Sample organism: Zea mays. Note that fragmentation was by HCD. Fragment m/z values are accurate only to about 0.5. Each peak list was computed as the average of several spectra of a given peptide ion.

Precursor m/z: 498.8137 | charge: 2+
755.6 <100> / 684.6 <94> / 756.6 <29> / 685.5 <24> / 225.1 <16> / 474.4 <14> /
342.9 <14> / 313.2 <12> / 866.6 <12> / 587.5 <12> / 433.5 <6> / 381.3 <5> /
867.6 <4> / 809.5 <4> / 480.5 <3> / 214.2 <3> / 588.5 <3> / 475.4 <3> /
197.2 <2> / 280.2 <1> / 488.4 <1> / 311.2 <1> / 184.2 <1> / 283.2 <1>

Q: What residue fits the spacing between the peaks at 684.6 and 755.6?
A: They sit 71.0 apart, and that matches alanine (A) (residue mass 71.0).

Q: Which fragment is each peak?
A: 474.4 [y4], 587.5 [y5 +L], 684.6 [y6 +P], 342.9 [y6(2+)], 755.6 [y7 +A], 313.2 [b3 +LQA], 866.6 [y8-17], 433.5 [y8-18(2+)], 225.1 [b2-17], 214.2 [a2], 475.4 [y4 iso1], 588.5 [y5 iso1], 685.5 [y6 iso1], 756.6 [y7 iso1], 867.6 [y8-17 iso1]

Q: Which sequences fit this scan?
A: LQAPLVVTR
Match confidence: very strong

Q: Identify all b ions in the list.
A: b3.

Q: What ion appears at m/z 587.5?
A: m/z 587.5 is assigned as y5, that is, the last 5 residues (LVVTR), charge 1+.

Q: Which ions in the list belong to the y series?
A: y4, y5, y6 and y7.

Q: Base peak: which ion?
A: m/z 755.6 is y7: the last 7 residues (APLVVTR), charge 1+.